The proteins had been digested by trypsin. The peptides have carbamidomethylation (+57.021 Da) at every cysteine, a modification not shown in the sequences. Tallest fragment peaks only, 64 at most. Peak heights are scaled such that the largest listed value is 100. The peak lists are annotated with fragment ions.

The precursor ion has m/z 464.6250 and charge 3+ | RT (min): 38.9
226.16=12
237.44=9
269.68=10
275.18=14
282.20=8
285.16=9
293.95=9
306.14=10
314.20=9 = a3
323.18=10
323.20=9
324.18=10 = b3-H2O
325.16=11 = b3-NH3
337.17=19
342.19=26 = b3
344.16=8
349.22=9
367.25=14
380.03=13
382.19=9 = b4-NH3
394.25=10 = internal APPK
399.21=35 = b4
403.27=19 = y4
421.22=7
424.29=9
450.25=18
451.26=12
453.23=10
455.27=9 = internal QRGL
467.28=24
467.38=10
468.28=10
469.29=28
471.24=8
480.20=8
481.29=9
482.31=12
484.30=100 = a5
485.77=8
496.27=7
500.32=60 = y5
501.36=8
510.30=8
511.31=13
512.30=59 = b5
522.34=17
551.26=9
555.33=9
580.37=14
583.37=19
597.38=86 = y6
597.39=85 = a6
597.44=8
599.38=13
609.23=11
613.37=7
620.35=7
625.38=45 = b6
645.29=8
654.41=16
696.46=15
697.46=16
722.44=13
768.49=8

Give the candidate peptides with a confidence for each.
GQRGLIVAPPKAGK
Chance of being right: 0.99

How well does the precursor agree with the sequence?
The computed m/z is 464.6209; the error is therefore +8.8 ppm.

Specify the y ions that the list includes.
y4, y5 and y6.

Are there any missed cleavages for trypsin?
The chain stayed uncut after R3 and K11, which makes 2.

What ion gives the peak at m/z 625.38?
The ion b6 gives the peak at m/z 625.38; it corresponds to the first 6 residues (GQRGLI), charge 1+.